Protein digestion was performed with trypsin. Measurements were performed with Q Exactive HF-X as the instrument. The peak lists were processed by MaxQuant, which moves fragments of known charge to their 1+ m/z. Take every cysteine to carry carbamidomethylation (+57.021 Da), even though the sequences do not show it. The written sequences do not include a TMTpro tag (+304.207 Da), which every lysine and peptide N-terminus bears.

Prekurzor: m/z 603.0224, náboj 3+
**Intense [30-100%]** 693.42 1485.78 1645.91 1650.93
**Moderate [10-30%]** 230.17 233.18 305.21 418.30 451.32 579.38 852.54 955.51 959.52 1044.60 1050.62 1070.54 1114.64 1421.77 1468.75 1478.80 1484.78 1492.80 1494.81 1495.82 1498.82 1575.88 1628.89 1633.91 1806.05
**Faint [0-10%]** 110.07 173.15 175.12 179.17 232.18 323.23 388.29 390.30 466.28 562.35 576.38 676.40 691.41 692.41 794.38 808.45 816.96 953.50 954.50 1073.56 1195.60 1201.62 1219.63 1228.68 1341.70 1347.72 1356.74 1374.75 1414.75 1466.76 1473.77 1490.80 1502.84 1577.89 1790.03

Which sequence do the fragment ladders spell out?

Precursor record: m/z 603.0224 | charge 3+ | neutral mass 1806.045 Da.

Series: y; read from: C-terminus; start: water plus a proton (19.018):
y1 451.32: +432.30 = K(+304.21)
y2 579.38: +128.06 = Q
y3 693.42: +114.04 = N
y4 808.45: +115.03 = D
y5 955.51: +147.06 = F
y6 1070.54: +115.03 = D
What is left from the last y ion to MH+: 736.51 = K(+304.21) with the terminal +304.21

The b-ion series, read from the N-terminus, with a start of 1.007 (one proton):
b2 852.54: +851.53 = a gap that fits D + K(+304.21), after taking off the terminal +304.21 (order open)
b4 1114.64: +262.10 = a gap that fits D + F, or M + M (order open)
b5 1228.68: +114.04 = N
b6 1356.74: +128.06 = Q
Subtract the last b ion from the whole peptide (MH+, less water): 432.30 = K(+304.21)

Peptide matched to the spectrum: KDFDNQK, computed mass 1806.046 Da.

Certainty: confident, 99%
Assigned peaks: 451.32 -> y1, 579.38 -> y2, 693.42 -> y3, 808.45 -> y4, 955.51 -> y5, 1070.54 -> y6, 852.54 -> b2, 1114.64 -> b4, 1228.68 -> b5, 1356.74 -> b6, 562.35 -> y2-NH3, 676.40 -> y3-NH3, 305.21 -> whole tag